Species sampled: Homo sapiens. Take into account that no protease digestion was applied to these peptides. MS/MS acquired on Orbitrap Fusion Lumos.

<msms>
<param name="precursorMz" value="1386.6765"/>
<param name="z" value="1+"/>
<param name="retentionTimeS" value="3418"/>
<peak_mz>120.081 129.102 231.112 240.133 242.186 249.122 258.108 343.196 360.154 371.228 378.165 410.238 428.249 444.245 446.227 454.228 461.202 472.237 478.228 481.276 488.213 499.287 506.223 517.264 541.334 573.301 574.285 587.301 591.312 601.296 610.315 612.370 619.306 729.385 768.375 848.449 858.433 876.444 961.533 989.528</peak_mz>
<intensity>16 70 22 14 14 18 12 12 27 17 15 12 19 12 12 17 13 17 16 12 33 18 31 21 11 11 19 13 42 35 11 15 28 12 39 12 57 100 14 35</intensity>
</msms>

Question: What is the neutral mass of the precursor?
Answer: The m/z less the proton mass (1.00728), all multiplied by 1, is 1385.669 Da.

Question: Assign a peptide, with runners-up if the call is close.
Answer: FTEAGLKELSEY (confident)

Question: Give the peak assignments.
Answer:
120.081  immonium F
242.186  int. LK
249.122  b2
258.108  int. EAG
371.228  int. LKE
378.165  b3
428.249  int. GLKE
478.228  a5
506.223  b5
591.312  a6
601.296  b6-H2O
619.306  b6
729.385  b7-H2O
768.375  y6
848.449  a8
858.433  b8-H2O
876.444  b8
961.533  a9
989.528  b9

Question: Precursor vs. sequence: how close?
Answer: From the calculated m/z, 1386.6787, an error of -1.6 ppm follows.

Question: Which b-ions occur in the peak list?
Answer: b2, b3, b5, b6, b8 and b9.

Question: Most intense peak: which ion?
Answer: The signal at m/z 876.444 is annotated b8: the first 8 residues (FTEAGLKE), charge 1+.

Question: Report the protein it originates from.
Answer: eIF5-mimic protein 2 (BZW1, Q7L1Q6), residues 233 to 244.